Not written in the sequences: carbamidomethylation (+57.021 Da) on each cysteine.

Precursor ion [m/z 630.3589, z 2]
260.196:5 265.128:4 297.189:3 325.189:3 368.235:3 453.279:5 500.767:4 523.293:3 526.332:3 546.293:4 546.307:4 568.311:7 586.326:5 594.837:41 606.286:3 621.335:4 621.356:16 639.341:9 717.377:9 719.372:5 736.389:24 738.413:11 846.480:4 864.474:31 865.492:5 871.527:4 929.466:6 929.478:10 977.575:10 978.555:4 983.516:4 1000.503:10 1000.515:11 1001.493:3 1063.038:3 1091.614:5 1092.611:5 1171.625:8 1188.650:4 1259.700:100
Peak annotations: 260.196 y2 | 621.356 y5 | 736.389 y6 | 864.474 y7 | 977.575 y8 | 1091.614 y9 | 546.307 y9^2 | 1188.650 y10 | 594.837 y10^2 | 639.341 b6 | 738.413 b7 | 1000.515 b9 | 500.767 b9^2 | 719.372 y6-17 | 846.480 y7-18 | 1171.625 y10-17 | 586.326 y10-17^2 | 265.128 b3-18 | 621.335 b6-18 | 1259.700 precursor | 325.189 int PNI | 453.279 int PNIK | 568.311 int PNIKD | 1092.611 y9 M+1
Possible identities:
#1 APNIKDVFN[Deamidated]LK	0.95
Modified residues: deamidation on N9
Molecular formula: C58H94N14O17
Calculated mass: 1258.6921 Da
Explained intensity: 81%
Bond coverage: 8 of 10
Organism: Chryseobacterium nematophagum

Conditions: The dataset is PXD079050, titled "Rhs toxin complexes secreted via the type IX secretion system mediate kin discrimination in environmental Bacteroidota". The biological material was derived from Chryseobacterium nematophagum. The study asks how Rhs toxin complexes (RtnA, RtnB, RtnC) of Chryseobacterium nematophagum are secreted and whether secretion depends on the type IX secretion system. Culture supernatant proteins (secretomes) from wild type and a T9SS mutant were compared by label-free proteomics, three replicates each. The sample: material: culture supernatant (secreted proteins); genotype: wild type; time: overnight culture; extract: TCA precipitation. Proteins were subjected to digestion with trypsin. MS/MS acquired on timsTOF HT.